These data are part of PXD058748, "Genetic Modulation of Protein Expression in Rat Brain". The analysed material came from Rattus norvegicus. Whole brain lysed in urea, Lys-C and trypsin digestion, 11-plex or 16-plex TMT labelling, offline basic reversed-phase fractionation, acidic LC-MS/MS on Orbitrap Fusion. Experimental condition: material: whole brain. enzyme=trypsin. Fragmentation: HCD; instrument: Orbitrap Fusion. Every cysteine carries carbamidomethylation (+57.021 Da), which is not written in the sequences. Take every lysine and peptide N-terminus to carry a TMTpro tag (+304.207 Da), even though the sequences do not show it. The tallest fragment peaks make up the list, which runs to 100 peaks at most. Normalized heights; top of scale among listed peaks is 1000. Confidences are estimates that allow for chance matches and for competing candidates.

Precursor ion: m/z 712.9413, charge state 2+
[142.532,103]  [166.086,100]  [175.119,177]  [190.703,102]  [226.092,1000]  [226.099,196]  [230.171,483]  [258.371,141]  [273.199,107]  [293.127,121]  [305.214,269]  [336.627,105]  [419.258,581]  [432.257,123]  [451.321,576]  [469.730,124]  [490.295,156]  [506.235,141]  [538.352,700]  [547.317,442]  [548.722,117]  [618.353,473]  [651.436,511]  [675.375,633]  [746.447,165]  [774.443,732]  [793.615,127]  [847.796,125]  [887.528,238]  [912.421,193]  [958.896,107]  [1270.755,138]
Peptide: NAGAGVISK [almost certain, 99%]
Modifications: only the fixed ones
Chemical formula: C50[13C]14H111N13[15N]4O18
Monoisotopic mass: 1423.8644 Da
Precursor mass error: +2.6 ppm
Explained intensity: 59%
Source protein: 60S ribosomal export protein NMD3 (Nmd3, F6PUQ7)
Residues: 372-380
Precursor neutral mass: 1423.868 Da
Peak labels: 451.32 y1 | 538.35 y2 | 651.44 y3 | 419.26 b1 | 490.30 b2 | 547.32 b3 | 618.35 b4 | 675.38 b5 | 774.44 b6 | 887.53 b7 | 746.45 a6 | 305.21 whole tag